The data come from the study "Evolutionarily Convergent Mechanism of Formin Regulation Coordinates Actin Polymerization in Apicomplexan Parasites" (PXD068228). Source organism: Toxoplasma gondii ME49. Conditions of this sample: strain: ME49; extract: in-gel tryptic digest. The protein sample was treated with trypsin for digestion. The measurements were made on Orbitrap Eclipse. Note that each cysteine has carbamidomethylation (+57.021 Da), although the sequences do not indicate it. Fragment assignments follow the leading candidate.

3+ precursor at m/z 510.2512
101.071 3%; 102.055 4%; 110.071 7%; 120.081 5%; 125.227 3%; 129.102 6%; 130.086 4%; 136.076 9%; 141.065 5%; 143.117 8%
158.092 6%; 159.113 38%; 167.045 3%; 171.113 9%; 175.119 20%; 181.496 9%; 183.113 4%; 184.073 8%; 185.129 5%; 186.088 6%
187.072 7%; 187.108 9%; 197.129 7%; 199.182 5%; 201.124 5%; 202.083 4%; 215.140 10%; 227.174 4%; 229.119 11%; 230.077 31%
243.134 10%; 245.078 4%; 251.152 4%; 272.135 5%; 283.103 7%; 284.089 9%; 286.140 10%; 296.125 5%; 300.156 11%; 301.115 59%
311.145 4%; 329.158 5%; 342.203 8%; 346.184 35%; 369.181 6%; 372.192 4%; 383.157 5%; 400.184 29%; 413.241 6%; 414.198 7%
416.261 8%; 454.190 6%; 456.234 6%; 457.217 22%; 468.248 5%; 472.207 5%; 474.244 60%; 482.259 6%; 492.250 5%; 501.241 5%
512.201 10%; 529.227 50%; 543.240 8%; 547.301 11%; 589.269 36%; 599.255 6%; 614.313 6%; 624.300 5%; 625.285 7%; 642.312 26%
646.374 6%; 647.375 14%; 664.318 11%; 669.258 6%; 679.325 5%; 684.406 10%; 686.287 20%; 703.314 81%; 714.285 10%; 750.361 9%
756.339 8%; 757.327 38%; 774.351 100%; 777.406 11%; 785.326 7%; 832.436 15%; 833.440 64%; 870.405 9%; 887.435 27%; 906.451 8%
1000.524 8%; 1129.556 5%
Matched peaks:
* 175.119 = y1 +R
* 346.184 = y3 +GN
* 474.244 = y4 +Q
* 589.269 = y5 +D
* 703.314 = y6 +N
* 774.351 = y7 +A
* 887.435 = y8 +I
* 1000.524 = y9 +I
* 1129.556 = y10 +E
* 230.077 = b2 +ND
* 301.115 = b3 +A
* 400.184 = b4 +V
* 529.227 = b5 +E
* 642.312 = b6 +I
* 158.092 = y1-NH3
* 272.135 = y2-NH3
* 329.158 = y3-NH3
* 456.234 = y4-H2O
* 457.217 = y4-NH3
* 686.287 = y6-NH3
* 756.339 = y7-H2O
* 757.327 = y7-NH3
* 870.405 = y8-NH3
* 492.250 = y9-NH3^2
* 283.103 = b3-H2O
* 284.089 = b3-NH3
* 383.157 = b4-NH3
* 512.201 = b5-NH3
* 624.300 = b6-H2O
* 625.285 = b6-NH3
* 202.083 = a2
* 372.192 = a4
* 614.313 = a6
* 143.117 = int. AV-CO
* 171.113 = int. AV
* 185.129 = int. IA
* 186.088 = int. AN
* 187.072 = int. DA
* 199.182 = int. II-CO
* 201.124 = int. VE-CO
* 215.140 = int. EI-CO
* 227.174 = int. II
* 229.119 = int. VE
* 243.134 = int. EI
* 286.140 = int. DAV
* 300.156 = int. AVE
* 342.203 = int. VEI
* 413.241 = int. AVEI
* 414.198 = int. IAND
* 101.071 = imm Q
* 102.055 = imm E
Call: NDAVEIIANDQGNR (0.99)
PTMs: none; Molecular formula: C61H101N21O25; Calculated mass: 1527.7277 Da; Mass error: +2.6 ppm; Matched intensity: 70%; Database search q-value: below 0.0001; Species: Toxoplasma gondii; Precursor neutral mass: 1527.732 Da; Stretches of unproven order: N1-D2, G12-N13